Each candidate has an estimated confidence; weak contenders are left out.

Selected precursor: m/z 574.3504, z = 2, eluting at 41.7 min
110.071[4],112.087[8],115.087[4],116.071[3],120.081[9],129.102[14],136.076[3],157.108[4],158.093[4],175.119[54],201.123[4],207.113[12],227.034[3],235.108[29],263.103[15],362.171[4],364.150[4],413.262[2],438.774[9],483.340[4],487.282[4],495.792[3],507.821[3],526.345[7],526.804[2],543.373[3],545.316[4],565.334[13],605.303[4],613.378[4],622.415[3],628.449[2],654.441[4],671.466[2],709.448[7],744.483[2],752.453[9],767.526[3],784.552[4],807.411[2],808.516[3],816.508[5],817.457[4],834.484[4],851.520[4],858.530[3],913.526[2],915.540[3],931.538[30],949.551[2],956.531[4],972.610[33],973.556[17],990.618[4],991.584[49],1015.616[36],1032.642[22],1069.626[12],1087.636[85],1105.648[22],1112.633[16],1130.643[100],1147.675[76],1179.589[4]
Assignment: SFELKIVRR, 0.99
Mods: none
Formula: C52H90N16O13
Calculated mass: 1146.6873 Da
Mass error: -0.9 ppm
Matched intensity: 18%
Protein match: RNA 3'-terminal phosphate cyclase-like protein (RCL1, Q9Y2P8)
Residues: 149-157
Neutral mass: 1146.686 Da
Residues whose order the peaks leave open: S1-F2, I6-R8
Identified fragments: 175.119 -> y1, 235.108 -> b2, 207.113 -> a2, 120.081 -> imm. F, 112.087 -> imm. R-NH3, 526.345 -> y4-NH3, 157.108 -> y1-H2O, 364.150 -> b3, 784.552 -> y6, 158.093 -> y1-NH3, 654.441 -> y5-NH3, 767.526 -> y6-NH3, 543.373 -> y4, 413.262 -> y3-NH3, 671.466 -> y5

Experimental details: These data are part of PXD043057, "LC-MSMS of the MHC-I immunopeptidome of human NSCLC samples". The sample under study is from Homo sapiens. Conditions of this sample: material: lung tumor tissue; clinical group: non-small cell lung carcinoma; extract: MHC class I immunoprecipitation (W6/32), eluted peptides. The peptides were not produced by a protease digestion step. Spectra were acquired on orbitrap.